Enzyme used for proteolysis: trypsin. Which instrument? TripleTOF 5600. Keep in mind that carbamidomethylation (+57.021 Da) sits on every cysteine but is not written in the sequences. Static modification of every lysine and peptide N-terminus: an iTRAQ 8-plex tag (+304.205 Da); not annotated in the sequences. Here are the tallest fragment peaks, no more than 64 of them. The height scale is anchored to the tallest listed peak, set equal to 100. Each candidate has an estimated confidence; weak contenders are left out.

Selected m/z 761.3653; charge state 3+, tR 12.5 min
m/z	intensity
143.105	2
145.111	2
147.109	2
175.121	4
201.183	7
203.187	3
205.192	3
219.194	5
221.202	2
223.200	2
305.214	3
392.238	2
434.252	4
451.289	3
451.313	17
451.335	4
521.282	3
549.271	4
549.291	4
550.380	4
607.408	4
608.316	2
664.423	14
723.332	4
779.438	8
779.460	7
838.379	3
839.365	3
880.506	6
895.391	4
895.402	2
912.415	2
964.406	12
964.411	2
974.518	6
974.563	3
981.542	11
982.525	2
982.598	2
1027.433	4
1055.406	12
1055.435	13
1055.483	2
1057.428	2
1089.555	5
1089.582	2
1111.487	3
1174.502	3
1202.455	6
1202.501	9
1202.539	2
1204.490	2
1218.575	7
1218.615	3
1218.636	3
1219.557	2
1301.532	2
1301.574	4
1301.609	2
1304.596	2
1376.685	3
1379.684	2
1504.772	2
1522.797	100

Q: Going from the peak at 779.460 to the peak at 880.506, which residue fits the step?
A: A gap of 101.046 fits threonine (T), residue mass 101.048.

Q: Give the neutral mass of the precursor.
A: 2281.074 Da, from (m/z − 1.00728) × 3.

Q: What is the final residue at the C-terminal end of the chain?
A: K = lysine.

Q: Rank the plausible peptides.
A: SESDDGCFVTTDGGVK (0.99)

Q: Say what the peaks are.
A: y1 = 451.31, y4 = 664.42, b7 = 1055.44, y7 = 981.54, b8 = 1202.50, y5 = 779.46, y6 = 880.51, b9 = 1301.57, y3 = 607.41, b6 = 895.39, b4 = 723.33, y2 = 550.38, cleaved tag = 305.21, b2 = 521.28, b5 = 838.38, b1 = 392.24, b3 = 608.32

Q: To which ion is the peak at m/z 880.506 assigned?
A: m/z 880.506 = y6; the last 6 residues (TDGGVK), charge 1+.

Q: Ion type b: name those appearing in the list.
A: b1, b2, b3, b4, b5, b6, b7, b8 and b9.

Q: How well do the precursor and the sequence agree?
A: From the calculated m/z, 761.3737, an error of -11.1 ppm follows.

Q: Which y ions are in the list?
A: y1, y2, y3, y4, y5, y6 and y7.